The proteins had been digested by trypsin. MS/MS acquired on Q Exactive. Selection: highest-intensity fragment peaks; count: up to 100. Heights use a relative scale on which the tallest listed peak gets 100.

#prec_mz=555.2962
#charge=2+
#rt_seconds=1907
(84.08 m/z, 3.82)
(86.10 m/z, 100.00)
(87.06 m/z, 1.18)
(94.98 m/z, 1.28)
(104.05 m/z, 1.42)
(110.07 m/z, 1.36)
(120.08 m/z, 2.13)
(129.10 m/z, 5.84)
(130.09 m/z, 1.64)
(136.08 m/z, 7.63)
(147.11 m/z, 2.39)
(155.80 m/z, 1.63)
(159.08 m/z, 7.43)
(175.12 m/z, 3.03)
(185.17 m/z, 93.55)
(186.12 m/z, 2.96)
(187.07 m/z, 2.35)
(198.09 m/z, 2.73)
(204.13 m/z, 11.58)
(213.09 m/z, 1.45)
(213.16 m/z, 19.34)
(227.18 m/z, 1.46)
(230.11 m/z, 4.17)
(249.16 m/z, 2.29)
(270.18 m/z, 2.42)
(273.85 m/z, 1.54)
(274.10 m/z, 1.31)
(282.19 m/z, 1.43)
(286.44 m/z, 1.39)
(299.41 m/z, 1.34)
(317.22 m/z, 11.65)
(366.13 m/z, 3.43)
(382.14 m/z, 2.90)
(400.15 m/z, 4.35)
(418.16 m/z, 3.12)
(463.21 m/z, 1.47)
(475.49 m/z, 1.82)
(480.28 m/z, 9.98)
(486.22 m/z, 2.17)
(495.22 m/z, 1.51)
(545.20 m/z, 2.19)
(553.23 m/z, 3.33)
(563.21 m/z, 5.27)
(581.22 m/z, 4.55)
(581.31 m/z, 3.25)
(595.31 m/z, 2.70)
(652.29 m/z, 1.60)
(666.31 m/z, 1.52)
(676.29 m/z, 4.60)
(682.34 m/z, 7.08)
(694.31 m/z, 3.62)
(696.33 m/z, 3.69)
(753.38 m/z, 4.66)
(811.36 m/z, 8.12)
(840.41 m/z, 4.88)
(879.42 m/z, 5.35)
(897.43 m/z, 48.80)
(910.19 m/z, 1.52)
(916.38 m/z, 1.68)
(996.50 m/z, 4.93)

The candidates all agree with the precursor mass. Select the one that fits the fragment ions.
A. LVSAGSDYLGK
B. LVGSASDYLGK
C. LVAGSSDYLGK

The answer is B.

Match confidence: secure, 99%
Assignments:
84.08,immonium K-NH3
86.10,immonium L/I
129.10,y1-H2O
130.09,y1-NH3
136.08,immonium Y
147.11,y1
159.08,internal SA
185.17,a2
186.12,y2-H2O
204.13,y2
213.16,b2
270.18,b3
274.10,internal ASD
317.22,y3
366.13,internal SDY
480.28,y4
595.31,y5
682.34,y6
753.38,y7
840.41,y8
879.42,y9-H2O
897.43,y9
996.50,y10